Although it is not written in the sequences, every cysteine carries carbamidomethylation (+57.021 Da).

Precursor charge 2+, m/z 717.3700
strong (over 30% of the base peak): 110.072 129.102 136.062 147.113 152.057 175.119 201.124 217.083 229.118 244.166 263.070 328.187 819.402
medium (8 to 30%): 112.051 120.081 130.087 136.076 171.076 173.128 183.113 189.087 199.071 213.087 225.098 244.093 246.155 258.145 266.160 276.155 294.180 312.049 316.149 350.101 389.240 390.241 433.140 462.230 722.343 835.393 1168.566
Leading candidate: HKLDITSTEDFK (0.90)
Mods: none
Precursor mass error: +3.9 ppm
Intensity explained: 30%
Cleavages seen: 3 of 11
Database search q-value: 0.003
Protein: T-complex protein 1 subunit epsilon (cct-5, P47209)
Residues: 263-274
Protein's organism: Caenorhabditis elegans
Order not shown by the fragments: H1-K2, L3-D10
Explained peaks:
| m/z | ion |
|---|---|
| 129.102 | y1-H2O |
| 110.072 | imm H |
| 147.113 | y1 |
| 294.180 | y2 |
| 130.087 | y1-NH3 |
| 120.081 | imm F |
| 266.160 | b2 |
| 1168.566 | y10 |
| 462.230 | y8-NH3^2+ |

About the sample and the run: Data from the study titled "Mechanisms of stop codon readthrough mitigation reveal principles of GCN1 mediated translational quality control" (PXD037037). The study covers Caenorhabditis elegans and Homo sapiens. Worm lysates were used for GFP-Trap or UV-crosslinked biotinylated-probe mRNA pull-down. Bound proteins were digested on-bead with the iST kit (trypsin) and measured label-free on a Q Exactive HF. Digestion enzyme: trypsin. Mass spectrometer: Q Exactive HF. Fragmentation method: HCD.